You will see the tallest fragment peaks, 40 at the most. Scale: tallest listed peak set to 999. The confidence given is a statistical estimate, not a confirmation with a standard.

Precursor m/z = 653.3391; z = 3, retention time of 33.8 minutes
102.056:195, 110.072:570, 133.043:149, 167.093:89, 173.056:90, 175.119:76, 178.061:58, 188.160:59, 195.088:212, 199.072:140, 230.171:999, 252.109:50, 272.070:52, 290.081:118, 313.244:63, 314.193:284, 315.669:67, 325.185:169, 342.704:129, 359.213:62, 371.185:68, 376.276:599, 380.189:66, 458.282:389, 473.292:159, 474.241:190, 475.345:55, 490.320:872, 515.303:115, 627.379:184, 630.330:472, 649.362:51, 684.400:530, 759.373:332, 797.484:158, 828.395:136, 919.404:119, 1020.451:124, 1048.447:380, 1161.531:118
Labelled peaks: 102.056 imm. E, 110.072 imm. H, 133.043 imm. C(cam), 167.093 int. GH-CO, 173.056 int. GD, 195.088 int. GH, 230.171 tag ion, 252.109 int. HN, 272.070 int. EC[Carbamidomethyl]-H2O, 290.081 int. EC[Carbamidomethyl], 314.193 y3²⁺, 315.669 b3²⁺, 342.704 y4²⁺, 371.185 b4-H2O²⁺, 376.276 y1, 380.189 b4²⁺, 458.282 b1, 473.292 y2-NH3, 490.320 y2, 515.303 b2, 627.379 y3, 630.330 b3, 684.400 y4, 759.373 b4, 797.484 y5, 919.404 b5, 1020.451 a6, 1048.447 b6, 1161.531 b7
First choice: [TMT6plex]-K[Succinyl]GDEC[Carbamidomethyl]ELLGHNK[TMT6plex]
Probability correct: 90%
Not ruled out: n/a
Modified residues: a TMT 6/10/11-plex tag on the N-terminus, succinylation on K1, carbamidomethylation on C5 and a TMT 6/10/11-plex tag on K12
Formula: C77[13C]8H138N20[15N]2O28S
Precursor error: -1.3 ppm
Intensity explained: 88%
Cleavages seen: 11 of 11
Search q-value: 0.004
Species: Mus musculus
Order not shown by the fragments: none

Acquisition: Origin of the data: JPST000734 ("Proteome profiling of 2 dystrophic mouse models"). Sample organism: Mus musculus. Conditions of this sample: strain: C57BL/6 background; material: tibialis anterior muscle; health: mixed: healthy and Duchenne muscular dystrophy models; time: 16 weeks of age; multiplexed genotypes: wild type, mdx, mdx52 (3 mice each); fraction: IEF fraction 46. Digestion protease: trypsin. Fragmentation was carried out by HCD, with Q Exactive as the instrument.